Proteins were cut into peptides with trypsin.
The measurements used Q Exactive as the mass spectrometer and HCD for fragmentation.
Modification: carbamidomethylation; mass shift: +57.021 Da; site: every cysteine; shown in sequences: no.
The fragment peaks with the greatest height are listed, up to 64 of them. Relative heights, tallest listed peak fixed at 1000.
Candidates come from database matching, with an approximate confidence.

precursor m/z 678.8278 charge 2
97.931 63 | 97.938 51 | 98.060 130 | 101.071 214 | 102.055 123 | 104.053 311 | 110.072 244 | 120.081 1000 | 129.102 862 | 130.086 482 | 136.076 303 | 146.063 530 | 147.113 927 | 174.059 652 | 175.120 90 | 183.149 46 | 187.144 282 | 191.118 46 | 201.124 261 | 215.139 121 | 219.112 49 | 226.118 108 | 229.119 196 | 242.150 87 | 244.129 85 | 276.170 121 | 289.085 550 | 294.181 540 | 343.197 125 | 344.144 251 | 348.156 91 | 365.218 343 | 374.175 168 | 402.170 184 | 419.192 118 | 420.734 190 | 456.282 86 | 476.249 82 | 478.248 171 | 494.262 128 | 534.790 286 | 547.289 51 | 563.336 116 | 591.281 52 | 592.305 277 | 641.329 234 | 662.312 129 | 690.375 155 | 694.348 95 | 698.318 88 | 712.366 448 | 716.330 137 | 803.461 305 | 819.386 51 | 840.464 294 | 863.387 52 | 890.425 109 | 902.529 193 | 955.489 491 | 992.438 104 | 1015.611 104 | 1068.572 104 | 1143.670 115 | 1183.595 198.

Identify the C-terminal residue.
That is lysine (K).

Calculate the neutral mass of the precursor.
A neutral mass of 1355.641 Da follows from (m/z − 1.00728) × 2.

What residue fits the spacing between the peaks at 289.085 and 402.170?
Measured gap 113.085 versus residue mass 113.084: a match to leucine or isoleucine (L/I).

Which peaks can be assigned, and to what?
120.081 imm F, 147.113 y1, 129.102 y1-H2O, 174.059 b1, 289.085 b2, 294.181 y2, 146.063 a1, 955.489 y8, 130.086 y1-NH3, 712.366 y6, 365.218 y3, 104.053 imm M, 840.464 y7, 534.790 y9++, 592.305 y10++, 201.124 internal DL-CO, 344.144 internal DLD, 641.329 y5, 1183.595 y10, 229.119 internal DL, 420.734 y7++, 402.170 b3, 478.248 y8++, 374.175 a3, 716.330 b6, 494.262 y4, 102.055 imm E, 276.170 y2-H2O, 419.192 internal AFEA, 1068.572 y9, 992.438 b8, 348.156 internal AFE, 698.318 b6-H2O, 244.129 internal DK, 476.249 y4-H2O, 219.112 internal AF, 191.118 internal AF-CO

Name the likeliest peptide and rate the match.
[+42.0106]-MDLDKAFEAFK [almost certain, 99%]

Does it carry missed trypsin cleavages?
Yes, 1: after K5.

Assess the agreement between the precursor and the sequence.
The calculated m/z comes out at 678.8288, for an error of -1.5 ppm.

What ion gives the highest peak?
Identity of m/z 120.081: imm F - the immonium ion of phenylalanine.